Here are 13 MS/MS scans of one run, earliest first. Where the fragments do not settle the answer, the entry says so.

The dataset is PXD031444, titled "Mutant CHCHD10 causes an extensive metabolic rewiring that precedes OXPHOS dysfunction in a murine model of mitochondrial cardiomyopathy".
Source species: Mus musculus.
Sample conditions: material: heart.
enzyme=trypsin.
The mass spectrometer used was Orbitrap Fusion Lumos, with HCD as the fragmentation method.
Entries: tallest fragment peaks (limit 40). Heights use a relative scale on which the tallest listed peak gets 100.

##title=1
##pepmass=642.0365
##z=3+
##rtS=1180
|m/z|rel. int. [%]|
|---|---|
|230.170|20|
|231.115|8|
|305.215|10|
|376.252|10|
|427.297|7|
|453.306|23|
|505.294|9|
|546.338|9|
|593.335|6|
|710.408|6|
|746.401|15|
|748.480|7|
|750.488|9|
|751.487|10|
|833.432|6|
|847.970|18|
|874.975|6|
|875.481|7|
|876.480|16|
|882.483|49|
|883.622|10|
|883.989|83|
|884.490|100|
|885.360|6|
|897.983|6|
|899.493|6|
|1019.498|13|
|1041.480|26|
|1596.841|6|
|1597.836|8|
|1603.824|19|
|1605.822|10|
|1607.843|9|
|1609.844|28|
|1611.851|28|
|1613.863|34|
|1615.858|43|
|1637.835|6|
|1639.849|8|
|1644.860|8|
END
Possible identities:
- [+304.2071]-AEQAEADK[+304.2071]K[+304.2071] with a sodium ion in place of a proton (+21.982 Da) (unlocalised) (prob. 40%)
- other (prob. 60%)
Fragment assignments:
| m/z | ion |
|---|---|
| 1041.480 | b7 |
| 305.215 | tag ion |
| 376.252 | b1 |
| 883.622 | y2 |
| 505.294 | b2 |
| 546.338 | y4^2 |
| 710.408 | y7^2 |
| 833.432 | b5 |

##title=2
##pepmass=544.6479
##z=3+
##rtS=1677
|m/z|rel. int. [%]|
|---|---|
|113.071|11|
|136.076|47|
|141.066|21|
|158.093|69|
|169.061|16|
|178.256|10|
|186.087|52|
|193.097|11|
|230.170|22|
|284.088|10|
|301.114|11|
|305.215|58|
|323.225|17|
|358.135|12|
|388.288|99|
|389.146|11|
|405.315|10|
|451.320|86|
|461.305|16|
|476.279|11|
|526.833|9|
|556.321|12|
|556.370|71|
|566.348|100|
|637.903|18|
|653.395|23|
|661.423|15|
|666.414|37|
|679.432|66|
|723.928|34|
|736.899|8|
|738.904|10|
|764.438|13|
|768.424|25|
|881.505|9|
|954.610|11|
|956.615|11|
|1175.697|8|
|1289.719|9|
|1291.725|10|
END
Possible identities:
- NADGYK[+304.2071]LDK[+304.2071] (prob. 99%)
Fragment assignments:
| m/z | ion |
|---|---|
| 566.348 | y2 |
| 451.320 | y1 |
| 556.370 | y4^2 |
| 158.093 | a2 |
| 679.432 | y3 |
| 305.215 | tag ion |
| 186.087 | b2 |
| 136.076 | imm(Y) |
| 666.414 | y6^2 |
| 723.928 | y7^2 |
| 768.424 | internal DGYK[+304.2071] |
| 653.395 | internal GYK[+304.2071] |
| 637.903 | y5^2 |
| 169.061 | b2-17 |
| 661.423 | y3-18 |
| 358.135 | b4 |
| 301.114 | b3 |
| 284.088 | b3-17 |

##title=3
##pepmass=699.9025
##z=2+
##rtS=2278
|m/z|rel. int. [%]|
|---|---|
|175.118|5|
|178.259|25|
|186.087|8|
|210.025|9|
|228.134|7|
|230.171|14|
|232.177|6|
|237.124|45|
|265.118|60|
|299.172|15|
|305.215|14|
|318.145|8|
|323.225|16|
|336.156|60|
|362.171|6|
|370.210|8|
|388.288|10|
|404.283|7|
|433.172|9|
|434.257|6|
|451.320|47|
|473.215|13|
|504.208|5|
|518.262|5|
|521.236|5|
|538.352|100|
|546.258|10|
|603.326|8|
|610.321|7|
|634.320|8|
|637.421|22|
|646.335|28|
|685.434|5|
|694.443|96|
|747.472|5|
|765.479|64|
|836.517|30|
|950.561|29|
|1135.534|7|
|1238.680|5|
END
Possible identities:
- TYALNAAGVSK[+304.2071] (prob. 99%)
Fragment assignments:
| m/z | ion |
|---|---|
| 538.352 | y2 |
| 694.443 | y4 |
| 765.479 | y5 |
| 336.156 | b3 |
| 265.118 | b2 |
| 451.320 | y1 |
| 237.124 | a2 |
| 836.517 | y6 |
| 950.561 | y7 |
| 637.421 | y3 |
| 299.172 | internal ALN |
| 305.215 | tag ion |
| 546.258 | b5-17 |
| 634.320 | b6 |
| 370.210 | internal ALNA |
| 318.145 | b3-18 |
| 186.087 | internal NA |
| 228.134 | internal LN |
| 747.472 | y5-18 |

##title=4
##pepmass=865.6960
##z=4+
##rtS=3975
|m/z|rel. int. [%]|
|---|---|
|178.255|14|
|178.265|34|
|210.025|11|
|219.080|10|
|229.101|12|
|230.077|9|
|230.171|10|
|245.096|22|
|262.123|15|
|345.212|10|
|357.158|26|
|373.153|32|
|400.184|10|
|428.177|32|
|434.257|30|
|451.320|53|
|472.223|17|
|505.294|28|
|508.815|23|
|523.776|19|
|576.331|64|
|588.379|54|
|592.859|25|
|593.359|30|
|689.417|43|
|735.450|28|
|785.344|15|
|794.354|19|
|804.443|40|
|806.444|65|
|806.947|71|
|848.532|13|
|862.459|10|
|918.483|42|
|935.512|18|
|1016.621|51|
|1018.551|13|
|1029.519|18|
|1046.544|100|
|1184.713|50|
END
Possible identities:
- [+304.2071]-EAALN[+0.9840]NQPM[+15.9949]QVMAEPSNEPAPALFHK[+304.2071] (prob. 65%)
- [+304.2071]-EAALN[+0.9840]NQPMQVM[+15.9949]AEPSNEPAPALFHK[+304.2071] (prob. 20%)
- [+304.2071]-EAALN[+0.9840]NQP[+15.9949]MQVMAEPSNEPAPALFHK[+304.2071] (prob. 10%)
Fragment assignments (first sequence):
| m/z | ion |
|---|---|
| 1046.544 | b7 |
| 806.947 | y12^2 13C |
| 806.444 | y12^2 |
| 576.331 | b3 |
| 588.379 | y2 |
| 451.320 | y1 |
| 1016.621 | y6 |
| 1184.713 | y8 |
| 689.417 | b4 |
| 918.483 | b6 |
| 804.443 | b5 |
| 428.177 | internal EPSN |
| 373.153 | internal QPM[+15.9949] |
| 434.257 | b1 |
| 593.359 | y8^2 13C |
| 735.450 | y3 |
| 505.294 | b2 |
| 592.859 | y8^2 |
| 508.815 | y6^2 |
| 245.096 | internal PM[+15.9949] |
| 1029.519 | b7-17 |
| 472.223 | internal PM[+15.9949]QV |
| 1018.551 | a7 |
| 848.532 | y4 |
| 862.459 | y13-17^2 |
| 230.077 | internal N[+0.9840]N |

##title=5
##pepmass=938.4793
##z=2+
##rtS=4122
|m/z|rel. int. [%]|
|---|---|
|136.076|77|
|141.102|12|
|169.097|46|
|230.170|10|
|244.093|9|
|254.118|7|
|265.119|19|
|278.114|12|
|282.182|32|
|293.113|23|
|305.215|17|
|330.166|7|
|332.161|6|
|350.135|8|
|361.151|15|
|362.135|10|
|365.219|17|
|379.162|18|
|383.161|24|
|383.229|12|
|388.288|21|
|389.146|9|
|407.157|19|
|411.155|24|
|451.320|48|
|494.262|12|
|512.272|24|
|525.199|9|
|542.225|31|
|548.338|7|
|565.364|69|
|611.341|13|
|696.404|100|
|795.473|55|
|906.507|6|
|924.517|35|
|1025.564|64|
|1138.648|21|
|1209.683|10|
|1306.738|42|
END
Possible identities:
- YEGGYPALTEVMNK[+304.2071] (prob. 99%)
Fragment assignments:
| m/z | ion |
|---|---|
| 696.404 | y3 |
| 136.076 | imm(Y) |
| 565.364 | y2 |
| 1025.564 | y6 |
| 795.473 | y4 |
| 451.320 | y1 |
| 169.097 | internal PA |
| 1306.738 | y9 |
| 924.517 | y5 |
| 282.182 | internal PAL |
| 512.272 | internal PALTE |
| 293.113 | b2 |
| 1138.648 | y7 |
| 265.119 | a2 |
| 407.157 | b4 |
| 379.162 | a4 |
| 305.215 | tag ion |
| 611.341 | internal PALTEV |
| 278.114 | internal GGY |
| 141.102 | internal PA-28 |
| 383.229 | internal PALT |
| 1209.683 | y8 |
| 389.146 | b4-18 |
| 244.093 | internal EGG |
| 350.135 | b3 |
| 330.166 | internal TEV |
| 548.338 | y2-17 |
| 906.507 | y5-18 |
| 332.161 | internal YPA |

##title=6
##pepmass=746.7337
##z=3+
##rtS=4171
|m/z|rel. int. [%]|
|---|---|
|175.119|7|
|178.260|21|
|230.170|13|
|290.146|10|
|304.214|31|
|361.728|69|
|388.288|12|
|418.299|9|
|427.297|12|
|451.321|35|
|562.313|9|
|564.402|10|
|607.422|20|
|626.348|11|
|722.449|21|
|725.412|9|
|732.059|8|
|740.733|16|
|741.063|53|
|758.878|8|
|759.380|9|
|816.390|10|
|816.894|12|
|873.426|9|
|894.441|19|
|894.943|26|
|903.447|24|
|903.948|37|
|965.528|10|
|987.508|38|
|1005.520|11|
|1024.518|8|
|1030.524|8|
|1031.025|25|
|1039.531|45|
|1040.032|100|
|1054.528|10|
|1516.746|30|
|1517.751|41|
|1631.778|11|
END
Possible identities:
- [+304.2071]-LGVEFDEITADDRK[+304.2071] with a sodium ion in place of a proton (+21.982 Da) (unlocalised) (prob. 40%)
- other (prob. 60%)
Fragment assignments:
| m/z | ion |
|---|---|
| 361.728 | y3^2 |
| 741.063 | precursor-17^3 |
| 1517.751 | b11 13C |
| 987.508 | b6 |
| 451.321 | y1 |
| 304.214 | y2^2 |
| 1516.746 | b11 |
| 894.943 | b13^2 13C |
| 722.449 | y3 |
| 607.422 | y2 |
| 894.441 | b13^2 |
| 740.733 | precursor-18^3 |
| 1631.778 | b12 |
| 626.348 | y8^2 |
| 725.412 | b4 |
| 418.299 | b1 |

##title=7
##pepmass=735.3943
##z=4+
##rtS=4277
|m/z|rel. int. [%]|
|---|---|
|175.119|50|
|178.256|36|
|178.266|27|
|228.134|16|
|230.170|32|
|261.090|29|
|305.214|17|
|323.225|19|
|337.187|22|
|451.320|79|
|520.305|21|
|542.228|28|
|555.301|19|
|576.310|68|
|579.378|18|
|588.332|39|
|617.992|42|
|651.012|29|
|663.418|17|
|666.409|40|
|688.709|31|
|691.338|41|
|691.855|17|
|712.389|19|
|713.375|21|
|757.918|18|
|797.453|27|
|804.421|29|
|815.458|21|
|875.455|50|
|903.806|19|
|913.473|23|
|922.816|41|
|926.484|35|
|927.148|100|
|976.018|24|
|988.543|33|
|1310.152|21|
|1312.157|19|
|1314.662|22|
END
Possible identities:
- [+304.2071]-YQLEK[+304.2071]EDSVEVLAIDNTSVR + a sodium ion in place of a proton (+21.982 Da) (site open) (prob. 40%)
- other (prob. 60%)
Fragment assignments:
| m/z | ion |
|---|---|
| 576.310 | y5 |
| 175.119 | y1 |
| 875.455 | y8 |
| 691.338 | y6 |
| 926.484 | b10^2 |
| 988.543 | y9 |
| 804.421 | y7 |
| 976.018 | b11^2 |
| 757.918 | b7^2 |
| 305.214 | tag ion |

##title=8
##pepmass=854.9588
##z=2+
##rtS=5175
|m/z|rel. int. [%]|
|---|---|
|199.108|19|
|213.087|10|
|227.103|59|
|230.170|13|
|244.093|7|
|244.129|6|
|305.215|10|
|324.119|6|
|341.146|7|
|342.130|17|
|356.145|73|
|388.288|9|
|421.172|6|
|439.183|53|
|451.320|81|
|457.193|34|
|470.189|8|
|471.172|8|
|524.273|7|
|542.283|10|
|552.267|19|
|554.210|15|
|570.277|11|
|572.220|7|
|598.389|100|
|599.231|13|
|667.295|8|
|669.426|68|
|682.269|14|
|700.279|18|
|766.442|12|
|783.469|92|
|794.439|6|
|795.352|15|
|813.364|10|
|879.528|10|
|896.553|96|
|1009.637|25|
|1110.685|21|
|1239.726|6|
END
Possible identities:
- GADPEETILNAFK[+304.2071] (prob. 99%)
Fragment assignments:
| m/z | ion |
|---|---|
| 598.389 | y2 |
| 896.553 | y5 |
| 783.469 | y4 |
| 451.320 | y1 |
| 356.145 | internal PEE |
| 669.426 | y3 |
| 227.103 | internal PE |
| 457.193 | internal PEET |
| 1009.637 | y6 |
| 1110.685 | y7 |
| 199.108 | internal PE-28 |
| 700.279 | b7 |
| 342.130 | internal DPE |
| 795.352 | b8-18 |
| 682.269 | b7-18 |
| 599.231 | b6 |
| 766.442 | y4-17 |
| 570.277 | internal PEETI |
| 213.087 | internal DP |
| 305.215 | tag ion |
| 813.364 | b8 |
| 879.528 | y5-17 |
| 470.189 | b5 |
| 471.172 | internal DPEE |
| 341.146 | b4 |
| 244.093 | b3 |
| 1239.726 | y8 |
| 324.119 | internal DPE-18 |

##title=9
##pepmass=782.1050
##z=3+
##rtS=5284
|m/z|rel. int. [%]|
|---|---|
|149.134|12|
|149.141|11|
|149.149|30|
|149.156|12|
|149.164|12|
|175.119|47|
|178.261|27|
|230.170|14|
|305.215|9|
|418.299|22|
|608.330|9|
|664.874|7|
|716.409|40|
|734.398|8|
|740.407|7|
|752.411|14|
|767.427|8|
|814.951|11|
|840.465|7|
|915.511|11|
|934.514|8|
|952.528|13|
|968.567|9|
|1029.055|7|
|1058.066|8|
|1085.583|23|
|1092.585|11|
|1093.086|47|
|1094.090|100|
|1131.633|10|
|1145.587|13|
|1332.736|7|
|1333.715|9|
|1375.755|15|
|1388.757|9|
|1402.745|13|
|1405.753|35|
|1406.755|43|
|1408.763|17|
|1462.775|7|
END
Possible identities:
- [+304.2071]-STATSLSPFYLRPPSFLR (prob. 90%)
Fragment assignments:
| m/z | ion |
|---|---|
| 175.119 | y1 |
| 716.409 | y6 |
| 1375.755 | y11-17 |
| 752.411 | b5 |
| 952.528 | b7 |
| 814.951 | b12^2 |
| 1131.633 | y9-17 |
| 968.567 | y8-17 |
| 305.215 | tag ion |
| 934.514 | b7-18 |
| 734.398 | b5-18 |
| 840.465 | y14^2 |
| 1462.775 | y12-17 |
| 740.407 | y12^2 |
| 1029.055 | b16^2 |

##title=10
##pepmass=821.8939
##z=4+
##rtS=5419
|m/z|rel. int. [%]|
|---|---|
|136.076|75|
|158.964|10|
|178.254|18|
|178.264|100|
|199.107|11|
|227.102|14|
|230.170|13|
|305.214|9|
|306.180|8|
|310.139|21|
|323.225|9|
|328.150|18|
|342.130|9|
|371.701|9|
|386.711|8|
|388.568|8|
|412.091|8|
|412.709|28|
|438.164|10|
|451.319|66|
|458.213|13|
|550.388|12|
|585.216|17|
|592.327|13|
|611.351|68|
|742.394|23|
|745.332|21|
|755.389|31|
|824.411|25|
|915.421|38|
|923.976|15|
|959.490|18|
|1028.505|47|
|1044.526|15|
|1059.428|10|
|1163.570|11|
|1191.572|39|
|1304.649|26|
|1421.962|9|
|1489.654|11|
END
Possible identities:
- [+304.2071]-GETYC[+57.0215]LYLP[+15.9949]ETFPEDGGEYMC[+57.0215]K[+304.2071] as its M+1 isotope (prob. 90%)
Fragment assignments:
| m/z | ion |
|---|---|
| 136.076 | imm(Y) |
| 611.351 | y2 |
| 451.319 | y1 |
| 1028.505 | b6 |
| 1191.572 | b7 |
| 915.421 | b5 |
| 755.389 | b4 |
| 1304.649 | b8 |
| 742.394 | y3 |
| 745.332 | y10^2 |
| 585.216 | internal PEDGGE |
| 227.102 | internal PE |
| 592.327 | b3 |
| 199.107 | internal PE-28 |
| 1489.654 | y10 |
| 1163.570 | a7 |
| 342.130 | internal PED |
| 305.214 | tag ion |
| 371.701 | y3^2 |
| 306.180 | y2^2 |

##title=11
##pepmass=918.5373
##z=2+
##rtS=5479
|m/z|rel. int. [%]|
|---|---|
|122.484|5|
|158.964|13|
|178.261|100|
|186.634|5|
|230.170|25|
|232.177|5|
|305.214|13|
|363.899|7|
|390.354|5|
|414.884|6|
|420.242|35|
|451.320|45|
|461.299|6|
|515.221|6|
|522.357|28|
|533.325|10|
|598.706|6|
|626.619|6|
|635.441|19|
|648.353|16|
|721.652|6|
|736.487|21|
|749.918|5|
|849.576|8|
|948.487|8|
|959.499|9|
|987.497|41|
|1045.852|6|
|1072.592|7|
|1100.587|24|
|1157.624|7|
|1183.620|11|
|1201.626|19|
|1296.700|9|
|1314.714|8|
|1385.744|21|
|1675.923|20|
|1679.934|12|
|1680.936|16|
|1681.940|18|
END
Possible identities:
- [+304.2071]-DIDD[-18.0106]LELTLAK[+304.2071] (prob. 60%)
- [+304.2071]-DIDDLE[-18.0106]LTLAK[+304.2071] (prob. 25%)
Fragment assignments (first sequence):
| m/z | ion |
|---|---|
| 451.320 | y1 |
| 987.497 | b6 |
| 420.242 | b1 |
| 522.357 | y2 |
| 1100.587 | b7 |
| 736.487 | y4 |
| 1385.744 | b10 |
| 635.441 | y3 |
| 1201.626 | b8 |
| 648.353 | b3 |
| 305.214 | tag ion |
| 1183.620 | b8-18 |
| 533.325 | b2 |
| 959.499 | a6 |
| 1296.700 | b9-18 |
| 849.576 | y5 |
| 1314.714 | b9 |
| 1072.592 | a7 |

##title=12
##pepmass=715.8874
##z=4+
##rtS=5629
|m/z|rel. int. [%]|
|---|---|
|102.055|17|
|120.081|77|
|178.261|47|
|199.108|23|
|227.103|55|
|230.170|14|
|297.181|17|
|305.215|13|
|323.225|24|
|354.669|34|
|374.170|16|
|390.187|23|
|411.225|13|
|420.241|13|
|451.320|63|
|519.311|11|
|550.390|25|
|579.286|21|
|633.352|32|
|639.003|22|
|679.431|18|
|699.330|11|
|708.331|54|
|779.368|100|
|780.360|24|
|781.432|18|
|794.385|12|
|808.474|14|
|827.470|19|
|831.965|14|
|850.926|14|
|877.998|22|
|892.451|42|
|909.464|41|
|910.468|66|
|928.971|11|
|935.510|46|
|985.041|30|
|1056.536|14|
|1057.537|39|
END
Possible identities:
- [+304.2071]-GGC[+57.0215]EAIVDTGTSLLVGPVEEVK[+304.2071] and a sodium ion in place of a proton (+21.982 Da), position not fixed by the fragments (prob. 40%)
- other (prob. 60%)
Fragment assignments:
| m/z | ion |
|---|---|
| 779.368 | b5 |
| 451.320 | y1 |
| 708.331 | b4 |
| 935.510 | y15^2 |
| 892.451 | b6 |
| 985.041 | y16^2 |
| 550.390 | y2 |
| 877.998 | y14^2 |
| 579.286 | b3 |
| 827.470 | y13^2 |
| 679.431 | y3 |
| 102.055 | imm(E) |
| 305.215 | tag ion |

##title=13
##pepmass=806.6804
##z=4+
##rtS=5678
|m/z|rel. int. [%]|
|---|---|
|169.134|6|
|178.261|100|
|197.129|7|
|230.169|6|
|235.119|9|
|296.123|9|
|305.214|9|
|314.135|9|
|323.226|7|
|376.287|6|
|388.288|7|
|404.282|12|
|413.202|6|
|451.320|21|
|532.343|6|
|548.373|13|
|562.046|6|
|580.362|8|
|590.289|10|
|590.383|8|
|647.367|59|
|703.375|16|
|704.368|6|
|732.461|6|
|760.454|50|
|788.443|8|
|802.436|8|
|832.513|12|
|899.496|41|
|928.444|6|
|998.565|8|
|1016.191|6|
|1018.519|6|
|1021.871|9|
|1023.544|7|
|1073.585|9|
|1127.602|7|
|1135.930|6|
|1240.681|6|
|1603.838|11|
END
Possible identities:
- [+304.2071]-VQDLPTDVQTAFPHELEVPVLSEAQR as its M+1 isotope (prob. 95%)
Fragment assignments:
| m/z | ion |
|---|---|
| 647.367 | b3 |
| 760.454 | b4 |
| 899.496 | y8 |
| 703.375 | y6 |
| 404.282 | b1 |
| 1603.838 | y14 |
| 590.289 | y5 |
| 314.135 | internal PTD |
| 235.119 | internal PH |
| 305.214 | tag ion |
| 296.123 | internal PTD-18 |
| 1073.585 | b7 |
| 802.436 | y7 |
| 998.565 | y9 |
| 1127.602 | y10 |
| 197.129 | internal VP |
| 169.134 | internal VP-28 |
| 413.202 | internal PTDV |
| 532.343 | b2 |
| 1240.681 | y11 |
| 732.461 | a4 |
| 376.287 | a1 |